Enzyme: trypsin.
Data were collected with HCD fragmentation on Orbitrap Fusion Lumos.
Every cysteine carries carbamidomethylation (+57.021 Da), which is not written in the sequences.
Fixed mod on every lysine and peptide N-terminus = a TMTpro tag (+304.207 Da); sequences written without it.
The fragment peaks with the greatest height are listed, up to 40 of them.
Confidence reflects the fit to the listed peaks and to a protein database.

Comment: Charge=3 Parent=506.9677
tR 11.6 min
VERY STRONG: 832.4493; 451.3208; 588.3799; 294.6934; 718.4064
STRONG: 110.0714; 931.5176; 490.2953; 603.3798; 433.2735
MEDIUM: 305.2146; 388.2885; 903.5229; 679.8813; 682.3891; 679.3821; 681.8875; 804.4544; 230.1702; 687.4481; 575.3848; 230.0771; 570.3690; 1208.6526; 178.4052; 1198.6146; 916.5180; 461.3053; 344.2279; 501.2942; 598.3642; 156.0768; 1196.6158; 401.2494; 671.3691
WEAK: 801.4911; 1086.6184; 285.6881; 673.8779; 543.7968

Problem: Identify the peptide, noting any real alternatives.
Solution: QGLDNVHK (prob. 99%)

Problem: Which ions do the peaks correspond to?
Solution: 110.0714 -> H immonium; 230.0771 -> int. DN; 294.6934 -> y2²⁺; 305.2146 -> tag ion; 344.2279 -> y3²⁺; 401.2494 -> y4²⁺; 433.2735 -> b1; 451.3208 -> y1; 490.2953 -> b2; 501.2942 -> parent-NH3³⁺; 570.3690 -> y2-H2O; 575.3848 -> a3; 588.3799 -> y2; 603.3798 -> b3; 687.4481 -> y3; 718.4064 -> b4; 801.4911 -> y4; 804.4544 -> a5; 832.4493 -> b5; 903.5229 -> a6; 916.5180 -> y5; 931.5176 -> b6; 1086.6184 -> y7

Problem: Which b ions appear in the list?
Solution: b1, b2, b3, b4, b5 and b6.